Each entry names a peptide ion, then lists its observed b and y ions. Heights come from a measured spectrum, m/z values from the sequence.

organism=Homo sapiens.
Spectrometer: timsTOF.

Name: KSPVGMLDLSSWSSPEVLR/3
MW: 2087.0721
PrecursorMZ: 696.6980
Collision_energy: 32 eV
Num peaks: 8
387.271 85 y3
412.255 71 b4
613.367 100 y5
700.399 28 y6
713.401 38 b7
787.431 46 y7
941.512 42 b9
1260.658 18 y11

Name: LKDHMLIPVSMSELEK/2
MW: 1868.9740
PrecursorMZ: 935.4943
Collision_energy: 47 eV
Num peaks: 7
389.239 100 y3
605.314 36 y5
625.313 63 b5
738.397 26 b6
823.387 77 y7
851.481 41 b7
1019.508 43 y9

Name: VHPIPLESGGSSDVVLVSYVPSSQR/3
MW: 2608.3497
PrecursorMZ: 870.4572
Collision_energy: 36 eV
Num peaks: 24
390.210 100 y3
447.271 47 b4
477.242 61 y4
537.783 27 b11++
574.294 58 y5
581.299 46 b12++
638.812 52 b13++
657.408 17 b6
673.363 37 y6
688.346 81 b14++
737.880 57 b15++
794.422 42 b16++
836.426 13 y7
843.957 77 b17++
887.473 34 b18++
912.460 6 y18++
923.458 66 y8
1018.539 7 b20++
1022.527 33 y9
1033.524 73 y20++
1074.558 68 b11
1082.050 51 y21++
1135.611 7 y10
1154.097 58 b23++

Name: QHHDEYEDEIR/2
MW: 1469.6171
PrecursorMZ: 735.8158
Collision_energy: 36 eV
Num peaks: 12
403.184 100 b3
417.246 42 y3
518.211 53 b4
532.273 33 y4
647.253 54 b5
661.315 25 y5
824.378 45 y6
939.359 23 b7
953.421 14 y7
1068.448 45 y8
1205.507 44 y9
1296.513 30 b10

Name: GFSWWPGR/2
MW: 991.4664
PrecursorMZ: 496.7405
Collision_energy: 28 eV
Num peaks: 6
292.129 32 b3
329.193 44 y3
515.273 100 y4
664.288 38 b5
701.352 47 y5
788.384 75 y6